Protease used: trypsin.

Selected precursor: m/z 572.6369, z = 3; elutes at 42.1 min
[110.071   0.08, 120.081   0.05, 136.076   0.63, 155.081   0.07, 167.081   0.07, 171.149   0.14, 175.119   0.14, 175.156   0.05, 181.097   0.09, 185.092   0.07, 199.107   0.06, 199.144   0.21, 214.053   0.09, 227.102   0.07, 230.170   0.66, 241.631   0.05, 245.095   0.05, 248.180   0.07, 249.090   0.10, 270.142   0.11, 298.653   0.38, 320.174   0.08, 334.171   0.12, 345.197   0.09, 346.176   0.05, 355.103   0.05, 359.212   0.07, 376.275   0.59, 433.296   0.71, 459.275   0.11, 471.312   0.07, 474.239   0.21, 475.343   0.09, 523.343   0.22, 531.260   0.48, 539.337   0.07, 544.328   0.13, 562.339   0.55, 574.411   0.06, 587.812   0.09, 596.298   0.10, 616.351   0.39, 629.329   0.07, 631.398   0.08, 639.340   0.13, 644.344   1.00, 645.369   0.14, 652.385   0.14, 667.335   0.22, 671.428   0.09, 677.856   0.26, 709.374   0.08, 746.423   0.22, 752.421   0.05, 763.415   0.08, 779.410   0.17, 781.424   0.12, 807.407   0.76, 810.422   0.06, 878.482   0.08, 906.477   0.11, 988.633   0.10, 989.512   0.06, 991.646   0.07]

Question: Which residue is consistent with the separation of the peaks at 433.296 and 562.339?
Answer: A gap of 129.043 fits glutamate (E), residue mass 129.043.

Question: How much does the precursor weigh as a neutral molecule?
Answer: (m/z − 1.00728) × 3 = 1714.889 Da.

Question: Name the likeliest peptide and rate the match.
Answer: [+229.1629]-EDGIYVTM[+15.9949]EGK[+229.1629], very strong

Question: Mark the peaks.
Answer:
| m/z | ion |
|---|---|
| 644.34 | b4 |
| 807.41 | b5 |
| 433.30 | y2 |
| 230.17 | cleaved tag |
| 136.08 | imm. Y |
| 376.28 | y1 |
| 562.34 | y3 |
| 531.26 | b3 |
| 616.35 | a4 |
| 746.42 | y5-CH4SO |
| 474.24 | b2 |
| 779.41 | a5 |
| 544.33 | y3-H2O |
| 906.48 | b6 |
| 249.09 | internal TM[+15.9949] |
| 878.48 | a6 |
| 709.37 | y4 |
| 359.21 | b1 |
| 989.51 | b7-H2O |
| 810.42 | y5 |

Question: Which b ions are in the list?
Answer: b1, b2, b3, b4, b5 and b6.

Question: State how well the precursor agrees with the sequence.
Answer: The mass error is +2.1 ppm, as the calculated m/z is 572.6357.